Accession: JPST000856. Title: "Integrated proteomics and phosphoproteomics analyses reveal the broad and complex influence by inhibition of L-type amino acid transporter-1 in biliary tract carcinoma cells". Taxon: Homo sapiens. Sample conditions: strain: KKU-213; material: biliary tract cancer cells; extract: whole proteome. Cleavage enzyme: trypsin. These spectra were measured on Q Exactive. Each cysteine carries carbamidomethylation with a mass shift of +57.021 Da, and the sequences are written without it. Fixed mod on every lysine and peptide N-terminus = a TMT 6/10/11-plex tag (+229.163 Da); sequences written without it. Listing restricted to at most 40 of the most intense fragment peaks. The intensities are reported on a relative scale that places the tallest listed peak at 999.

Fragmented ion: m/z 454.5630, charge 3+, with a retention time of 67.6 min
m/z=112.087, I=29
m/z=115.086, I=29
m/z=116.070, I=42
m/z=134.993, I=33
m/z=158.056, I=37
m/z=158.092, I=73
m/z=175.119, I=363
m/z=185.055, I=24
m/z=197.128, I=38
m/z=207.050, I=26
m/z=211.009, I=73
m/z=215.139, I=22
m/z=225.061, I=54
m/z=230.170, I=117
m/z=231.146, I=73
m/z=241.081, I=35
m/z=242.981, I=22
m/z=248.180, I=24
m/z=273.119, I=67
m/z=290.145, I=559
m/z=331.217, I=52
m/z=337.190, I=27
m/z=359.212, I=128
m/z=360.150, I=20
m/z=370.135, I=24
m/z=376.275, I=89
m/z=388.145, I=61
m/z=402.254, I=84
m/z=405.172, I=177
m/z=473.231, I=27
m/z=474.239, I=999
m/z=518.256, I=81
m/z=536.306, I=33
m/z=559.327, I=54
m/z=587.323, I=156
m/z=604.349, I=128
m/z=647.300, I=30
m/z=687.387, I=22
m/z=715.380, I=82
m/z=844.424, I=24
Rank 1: EDLQELN[Deamidated]DR [high]
Modifications: deamidation on N7
Chemical formula: C53[13C]4H93N14[15N]O23
Monoisotopic mass: 1360.6673 Da
Matched intensity: 76%
Bonds covered: 8 of 8
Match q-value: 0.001
From protein: Prelamin-A/C (LMNA, P02545)
Position in protein: 33-41
Order not fixed by the main ion series: none
Peak assignments:
112.087: imm. R-NH3
158.092: y1-NH3
175.119: y1
230.170: cleaved tag
273.119: y2-NH3
290.145: y2
331.217: a1
359.212: b1
388.145: y3-NH3
405.172: y3
474.239: b2
518.256: y4
559.327: a3
587.323: b3
647.300: y5
687.387: a4
715.380: b4
844.424: b5